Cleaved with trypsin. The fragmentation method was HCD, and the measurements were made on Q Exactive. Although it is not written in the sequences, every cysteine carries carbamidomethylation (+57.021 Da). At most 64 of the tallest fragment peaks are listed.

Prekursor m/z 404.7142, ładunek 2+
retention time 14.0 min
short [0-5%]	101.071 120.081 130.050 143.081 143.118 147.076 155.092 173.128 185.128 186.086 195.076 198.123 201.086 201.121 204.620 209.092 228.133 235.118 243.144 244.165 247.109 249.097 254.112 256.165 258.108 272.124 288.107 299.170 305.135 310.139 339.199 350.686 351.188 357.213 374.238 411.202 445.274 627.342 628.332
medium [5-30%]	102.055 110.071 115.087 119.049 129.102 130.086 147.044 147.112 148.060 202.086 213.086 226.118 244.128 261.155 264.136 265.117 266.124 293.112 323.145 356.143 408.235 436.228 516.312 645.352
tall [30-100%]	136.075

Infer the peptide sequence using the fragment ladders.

Taking the precursor at m/z 404.7142 with its charge of 2+, we get a neutral mass of 807.414 Da.

y ions: C-terminus first, starting mass water plus a proton (19.018):
y1 147.112: +128.094 = K
y2 261.155: +114.043 = N
y3 374.238: +113.083 = L/I
y4 445.274: +71.036 = A
y5 516.312: +71.038 = A
y6 645.352: +129.040 = E
Taking the last y ion from MH+ leaves 163.07 = Y

YEAALNK is the matched peptide, and its calculated mass is 807.413 Da. Telling L from I takes more than these masses.

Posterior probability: 99%
Fragment annotation:
136.075  Y immonium
265.117  a2
129.102  y1-H2O
261.155  y2
516.312  y5
115.087  int. AA-CO
147.112  y1
293.112  b2
244.128  y2-NH3
645.352  y6
102.055  E immonium
130.086  y1-NH3
374.238  y3
299.170  int. ALN
272.124  int. EAA
445.274  y4
627.342  y6-H2O
143.081  int. AA
201.086  int. EA
228.133  int. LN
357.213  y3-NH3
256.165  int. AAL
185.128  int. AL
254.112  int. EAA-H2O
628.332  y6-NH3
243.144  y2-H2O